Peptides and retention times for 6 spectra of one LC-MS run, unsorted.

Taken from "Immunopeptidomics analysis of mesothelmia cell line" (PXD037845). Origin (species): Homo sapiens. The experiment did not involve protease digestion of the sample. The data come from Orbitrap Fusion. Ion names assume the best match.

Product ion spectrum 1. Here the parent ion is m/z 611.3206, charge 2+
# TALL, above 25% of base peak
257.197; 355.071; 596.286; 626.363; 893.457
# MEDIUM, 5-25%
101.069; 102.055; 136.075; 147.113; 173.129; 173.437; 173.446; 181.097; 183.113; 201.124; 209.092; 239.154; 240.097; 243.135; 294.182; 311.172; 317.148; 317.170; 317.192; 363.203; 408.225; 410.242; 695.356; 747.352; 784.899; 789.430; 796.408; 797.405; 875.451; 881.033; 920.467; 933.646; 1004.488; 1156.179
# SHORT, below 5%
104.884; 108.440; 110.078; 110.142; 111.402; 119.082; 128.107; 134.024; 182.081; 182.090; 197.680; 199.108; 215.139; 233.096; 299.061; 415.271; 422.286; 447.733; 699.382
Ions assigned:
ion	m/z
y1+ +K	147.113
y2+ +F	294.182
y3+ +N	408.225
y5+ +GM	596.286
y6+ +V	695.356
y7+ +T	796.408
y8+ +P	893.457
b2+ +VT	201.124
y8-H2O+	875.451
y9-NH3+	1004.488
b2-H2O+	183.113
b3-H2O+	311.172
a2+	173.129
internal PT-H2O	181.097
internal PT	199.108
Matches: {"VTQPTVGMNFK": "99%"}
Eluted at 44.8 min

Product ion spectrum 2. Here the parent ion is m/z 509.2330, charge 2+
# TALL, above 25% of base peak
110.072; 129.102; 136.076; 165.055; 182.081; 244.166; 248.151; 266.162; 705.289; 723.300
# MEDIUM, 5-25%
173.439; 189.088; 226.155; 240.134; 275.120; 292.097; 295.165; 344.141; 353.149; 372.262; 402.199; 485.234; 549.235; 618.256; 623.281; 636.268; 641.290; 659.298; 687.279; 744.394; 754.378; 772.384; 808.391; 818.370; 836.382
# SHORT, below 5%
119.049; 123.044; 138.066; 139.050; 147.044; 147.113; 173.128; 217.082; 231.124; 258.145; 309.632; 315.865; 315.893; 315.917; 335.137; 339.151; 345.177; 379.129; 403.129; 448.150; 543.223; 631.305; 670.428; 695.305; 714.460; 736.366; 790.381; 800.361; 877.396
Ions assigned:
ion	m/z
y1+ +Y	182.081
y2+ +L	295.165
b2+ +KE	258.145
b3+ +S	345.177
b4+ +G	402.199
b5+ +M(ox)	549.235
b5++	275.120
b6+ +S	636.268
b7+ +S	723.300
b8+ +L	836.382
b2-H2O+	240.134
b5-CH4SO+	485.234
b6-H2O+	618.256
b6-H2O++	309.632
b7-CH4SO+	659.298
b7-H2O+	705.289
b7-H2O++	353.149
b8-CH4SO+	772.384
b8-H2O+	818.370
a7+	695.305
a8+	808.391
internal SGM(ox)	292.097
internal SGM(ox)S	379.129
imm. Y	136.076
Matches: {"KESGM(ox)SSLY": "99%"}
Eluted at 26.4 min

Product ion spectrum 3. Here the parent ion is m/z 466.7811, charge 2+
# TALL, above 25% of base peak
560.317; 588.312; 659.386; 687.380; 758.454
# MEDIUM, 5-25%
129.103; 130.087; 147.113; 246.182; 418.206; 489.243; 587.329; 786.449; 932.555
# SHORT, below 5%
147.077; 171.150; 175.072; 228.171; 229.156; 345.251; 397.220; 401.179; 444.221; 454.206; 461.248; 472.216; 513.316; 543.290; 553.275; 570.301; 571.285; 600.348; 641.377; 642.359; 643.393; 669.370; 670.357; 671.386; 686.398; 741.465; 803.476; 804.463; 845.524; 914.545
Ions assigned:
ion	m/z
y1+ +K	147.113
y2+ +V	246.182
y3+ +V	345.251
y8+	845.524
b2+ +SS	175.072
b4+ +SR	418.206
b5+ +A	489.243
b6+ +V	588.312
b7+ +V	687.380
b8+ +V	786.449
y1-H2O+	129.103
y1-NH3+	130.087
y2-H2O+	228.171
y2-NH3+	229.156
y7-NH3+	741.465
b4-NH3+	401.179
b5-NH3+	472.216
b6-H2O+	570.301
b6-NH3+	571.285
b7-H2O+	669.370
b7-NH3+	670.357
a2+	147.077
a5+	461.248
a6+	560.317
a7+	659.386
a8+	758.454
precursor+	932.555
Matches: {"SSSRAVVVK": "99%"}
Eluted at 19.3 min

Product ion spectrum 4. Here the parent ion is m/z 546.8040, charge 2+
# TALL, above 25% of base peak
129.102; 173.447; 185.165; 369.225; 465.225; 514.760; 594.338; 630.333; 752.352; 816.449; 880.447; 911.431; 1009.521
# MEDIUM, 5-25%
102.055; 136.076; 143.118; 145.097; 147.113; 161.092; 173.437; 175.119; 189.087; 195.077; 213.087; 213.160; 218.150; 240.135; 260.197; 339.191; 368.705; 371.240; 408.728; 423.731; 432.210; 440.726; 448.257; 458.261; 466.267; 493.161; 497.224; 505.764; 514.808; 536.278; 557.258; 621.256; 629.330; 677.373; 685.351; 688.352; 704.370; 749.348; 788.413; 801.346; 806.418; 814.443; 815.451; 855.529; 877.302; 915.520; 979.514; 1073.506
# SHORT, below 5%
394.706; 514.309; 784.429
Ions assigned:
ion	m/z
y2+ +KL	260.197
y4+ +M(ox)E	536.278
y6+ +TD	752.352
y7+ +K	880.447
y7++	440.726
y8+ +V	979.514
b2+ +LV	213.160
b6+	704.370
y6-CH4SO+	688.352
y7-CH4SO+	816.449
y7-CH4SO++	408.728
y7-NH3++	432.210
y8-CH4SO+	915.520
a2+	185.165
imm. E	102.055
Matches: {"LVKTDM(ox)EKL": "99%"}
Eluted at 24.4 min

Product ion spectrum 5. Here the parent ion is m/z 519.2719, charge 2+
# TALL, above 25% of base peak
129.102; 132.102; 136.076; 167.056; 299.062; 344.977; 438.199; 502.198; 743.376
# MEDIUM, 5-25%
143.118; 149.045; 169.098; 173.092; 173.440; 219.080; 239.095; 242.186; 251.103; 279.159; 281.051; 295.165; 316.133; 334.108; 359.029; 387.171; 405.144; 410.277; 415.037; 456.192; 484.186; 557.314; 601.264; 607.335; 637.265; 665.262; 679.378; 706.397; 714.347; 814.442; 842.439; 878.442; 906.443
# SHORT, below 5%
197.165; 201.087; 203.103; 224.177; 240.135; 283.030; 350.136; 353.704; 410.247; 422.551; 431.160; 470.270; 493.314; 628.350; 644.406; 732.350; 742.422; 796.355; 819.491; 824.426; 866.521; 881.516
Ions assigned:
ion	m/z
y1+ +I	132.102
y2+ +Y	295.165
y7+	796.355
b2+ +KL	242.186
b4+ +PA	410.277
b5+ +M(ox)	557.314
b5++	279.159
b6+ +A	628.350
b7+ +D	743.376
b8+ +Y	906.443
b2-H2O+	224.177
b5-CH4SO+	493.314
b7-CH4SO+	679.378
b8-CH4SO+	842.439
a8+	878.442
internal PAM(ox)	316.133
internal M(ox)AD	334.108
internal ADY	350.136
internal PAM(ox)A	387.171
internal AM(ox)AD	405.144
internal PAM(ox)AD	502.198
internal PAM(ox)ADY	665.262
imm. Y	136.076
Matches: {"KLPAM(ox)ADYI": "99%"}
Eluted at 47.4 min

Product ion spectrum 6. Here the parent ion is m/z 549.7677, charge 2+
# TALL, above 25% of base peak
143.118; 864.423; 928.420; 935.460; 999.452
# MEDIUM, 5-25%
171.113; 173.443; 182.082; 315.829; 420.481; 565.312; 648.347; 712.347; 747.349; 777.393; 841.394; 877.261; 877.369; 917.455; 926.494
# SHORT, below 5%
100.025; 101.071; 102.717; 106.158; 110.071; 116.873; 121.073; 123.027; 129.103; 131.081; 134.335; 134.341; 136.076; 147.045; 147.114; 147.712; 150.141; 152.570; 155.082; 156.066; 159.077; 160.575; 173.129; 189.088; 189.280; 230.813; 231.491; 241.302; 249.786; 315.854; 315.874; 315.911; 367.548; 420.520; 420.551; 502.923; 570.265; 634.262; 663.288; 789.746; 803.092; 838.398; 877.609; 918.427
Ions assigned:
ion	m/z
y1+ +Y	182.082
y4+ +NRI	565.312
y5+ +M(ox)	712.347
y6+ +E	841.394
y7+ +S	928.420
y8+ +A	999.452
b2+ +VA	171.113
b8+	917.455
y5-CH4SO+	648.347
y6-CH4SO+	777.393
y7-CH4SO+	864.423
y8-CH4SO+	935.460
a2+	143.118
imm. Y	136.076
Matches: {"VASEM(ox)NRIY": "99%"}
Eluted at 28.2 min